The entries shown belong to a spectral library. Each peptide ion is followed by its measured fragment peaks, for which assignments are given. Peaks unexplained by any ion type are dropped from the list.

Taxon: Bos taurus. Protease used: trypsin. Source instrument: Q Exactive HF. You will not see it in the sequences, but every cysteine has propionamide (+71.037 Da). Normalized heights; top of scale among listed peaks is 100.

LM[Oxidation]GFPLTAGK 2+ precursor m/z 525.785
74.061 = 8% <imm. T>; 84.081 = 14% <imm. K-NH3>; 86.097 = 100% <imm. L/I>; 120.081 = 16% <imm. F>; 129.102 = 23% <y1-H2O>;
130.086 = 9% <y1-NH3>; 147.113 = 17% <y1>; 197.128 = 12% <b2-CH4SO>; 204.135 = 7% <y2>; 212.105 = 2% <internal TAG-H2O>;
230.112 = 2% <internal TAG>; 261.126 = 11% <b2>; 275.171 = 4% <y3>; 293.682 = 3% <y6 2+>; 318.147 = 5% <b3>;
352.131 = 4% <internal M[Oxidation]GF>; 376.218 = 10% <y4>; 469.245 = 4% <y9 2+>; 489.297 = 3% <y5>; 493.783 = 8% <precursor-CH4SO 2+>;
586.355 = 29% <y6>; 790.444 = 19% <y8>
Estimated confidence: confident